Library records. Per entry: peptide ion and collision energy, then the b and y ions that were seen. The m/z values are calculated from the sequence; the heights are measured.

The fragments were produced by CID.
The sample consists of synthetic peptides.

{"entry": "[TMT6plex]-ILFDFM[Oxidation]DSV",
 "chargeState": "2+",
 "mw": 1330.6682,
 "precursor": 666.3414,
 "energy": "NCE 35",
 "mz": [205.118, 320.145, 343.254, 456.338, 467.181, 603.407, 614.249, 718.434, 729.276, 865.502, 876.344, 989.428, 1012.538, 1127.564],
 "rel_int": [83, 42, 999, 375, 83, 500, 167, 250, 250, 375, 167, 83, 375, 291],
 "ion": ["y2", "y3", "b1", "b2", "y4", "b3", "y5", "b4", "y6", "b5", "y7", "y8", "b6", "b7"]}

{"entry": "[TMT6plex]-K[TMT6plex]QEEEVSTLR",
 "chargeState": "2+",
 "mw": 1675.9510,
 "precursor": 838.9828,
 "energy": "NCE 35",
 "mz": [288.203, 389.251, 476.283, 551.811, 575.351, 587.428, 601.345, 644.861, 695.385, 704.394, 715.487, 751.927, 833.436, 844.529, 962.479, 973.572, 1090.537, 1102.615, 1201.683, 1288.715, 1389.763, 1502.847],
 "rel_int": [54, 54, 135, 635, 999, 688, 500, 324, 432, 635, 446, 472, 54, 243, 216, 648, 364, 985, 310, 122, 135, 446],
 "ion": ["y2", "y3", "y4", "b5^2+", "y5", "b1", "b6^2+", "b7^2+", "b8^2+", "y6", "b2", "b9^2+", "y7", "b3", "y8", "b4", "y9", "b5", "b6", "b7", "b8", "b9"]}

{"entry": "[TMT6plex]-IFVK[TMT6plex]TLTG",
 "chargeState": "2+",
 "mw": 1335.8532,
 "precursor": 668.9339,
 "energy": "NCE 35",
 "mz": [343.254, 424.276, 473.828, 490.323, 524.352, 580.894, 589.391, 631.418, 748.477, 847.545, 946.649, 994.613, 1047.697, 1160.781],
 "rel_int": [250, 20, 290, 210, 559, 999, 210, 579, 240, 200, 10, 639, 20, 30],
 "ion": ["b1", "y6^2+", "b4^2+", "b2", "b5^2+", "b6^2+", "b3", "b7^2+", "y5", "y6", "b4", "y7", "b5", "b6"]}

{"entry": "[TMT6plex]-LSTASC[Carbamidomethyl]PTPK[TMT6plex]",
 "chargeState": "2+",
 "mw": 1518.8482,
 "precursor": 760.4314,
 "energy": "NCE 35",
 "mz": [343.254, 376.276, 430.286, 473.328, 531.334, 574.376, 602.371, 671.429, 689.403, 831.460, 849.434, 918.492, 946.487, 989.529, 1047.534, 1090.576, 1144.587, 1177.608],
 "rel_int": [170, 90, 120, 999, 190, 90, 280, 729, 260, 380, 500, 330, 20, 210, 539, 150, 10, 370],
 "ion": ["b1", "y1", "b2", "y2", "b3", "y3", "b4", "y4", "b5", "y5", "b6", "y6", "b7", "y7", "b8", "y8", "b9", "y9"]}

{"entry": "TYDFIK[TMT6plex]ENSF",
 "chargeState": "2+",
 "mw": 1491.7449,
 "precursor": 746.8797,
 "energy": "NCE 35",
 "mz": [253.118, 265.118, 367.161, 380.145, 483.777, 496.204, 499.281, 527.214, 557.311, 563.803, 614.824, 620.824, 640.298, 664.340, 696.356, 853.462, 966.546, 997.556, 1113.614, 1126.598, 1228.641, 1240.641],
 "rel_int": [30, 30, 40, 100, 10, 50, 70, 100, 40, 70, 120, 200, 140, 999, 40, 490, 140, 300, 80, 190, 90, 50],
 "ion": ["y2", "b2", "y3", "b3", "y6^2+", "y4", "b6^2+", "b4", "y7^2+", "b7^2+", "y8^2+", "b8^2+", "b5", "b9^2+", "y9^2+", "y5", "y6", "b6", "y7", "b7", "y8", "b8"]}

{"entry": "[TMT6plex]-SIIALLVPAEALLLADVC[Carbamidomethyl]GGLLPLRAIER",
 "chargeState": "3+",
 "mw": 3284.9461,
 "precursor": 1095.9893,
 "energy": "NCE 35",
 "mz": [430.286, 543.370, 614.407, 727.492, 784.932, 840.576, 933.535, 939.644, 1025.596, 1080.689, 1107.734, 1174.162, 1223.696, 1280.238, 1336.780, 1372.299, 1428.841, 1453.831, 1485.383, 1556.424, 1833.130],
 "rel_int": [130, 174, 217, 999, 43, 391, 43, 521, 174, 43, 43, 565, 391, 174, 348, 174, 478, 87, 43, 217, 130],
 "ion": ["b2", "b3", "b4", "b5", "y14^2+", "b6", "y17^2+", "b7", "y19^2+", "y9", "b9", "y22^2+", "y23^2+", "y24^2+", "y25^2+", "y26^2+", "y27^2+", "y13", "y28^2+", "b28^2+", "b16"]}

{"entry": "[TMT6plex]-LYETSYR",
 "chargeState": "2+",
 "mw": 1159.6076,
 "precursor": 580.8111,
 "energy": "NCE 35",
 "mz": [175.119, 338.182, 343.254, 409.688, 425.214, 506.318, 526.262, 635.360, 655.305, 736.408, 818.368, 823.440, 986.503],
 "rel_int": [140, 80, 440, 20, 90, 320, 999, 959, 150, 280, 699, 639, 320],
 "ion": ["y1", "y2", "b1", "y6^2+", "y3", "b2", "y4", "b3", "y5", "b4", "y6", "b5", "b6"]}